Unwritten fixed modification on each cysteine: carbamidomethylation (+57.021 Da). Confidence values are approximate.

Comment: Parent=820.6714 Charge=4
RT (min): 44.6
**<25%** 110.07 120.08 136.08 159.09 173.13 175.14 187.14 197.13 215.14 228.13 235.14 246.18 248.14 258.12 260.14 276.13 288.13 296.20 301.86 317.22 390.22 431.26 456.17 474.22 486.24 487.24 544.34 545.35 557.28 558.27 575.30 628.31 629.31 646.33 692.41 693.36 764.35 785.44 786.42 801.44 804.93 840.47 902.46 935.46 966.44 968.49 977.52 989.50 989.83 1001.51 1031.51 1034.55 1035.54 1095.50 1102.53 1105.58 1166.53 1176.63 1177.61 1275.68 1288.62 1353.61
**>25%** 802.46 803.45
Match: LTVYTTRPDTFM(ox)GATYVAVAAGHPLAQQGAR
Confidence: very likely, 90%
Chemical formula: C145H227N41O44S
Theoretical neutral mass: 3278.6506 Da
Mass error: +1.8 ppm
Bonds covered: 9 of 30
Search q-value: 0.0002
Order taken from the database: L1-T2, Y4-T15, Y16-A18, P24-R31
Ions assigned: [(840.47, "y8"), (977.52, "y9"), (1034.55, "y10"), (1105.58, "y11"), (1176.63, "y12"), (1275.68, "y13"), (804.93, "y16²⁺"), (989.50, "y28³⁺"), (215.14, "b2"), (197.13, "b2-H2O"), (296.20, "b3-H2O"), (187.14, "a2"), (110.07, "H immonium"), (120.08, "F immonium"), (136.08, "Y immonium"), (989.83, "y28³⁺ M+1")]

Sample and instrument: The enzyme used for digestion was trypsin. MS/MS on Q Exactive, fragmentation by HCD.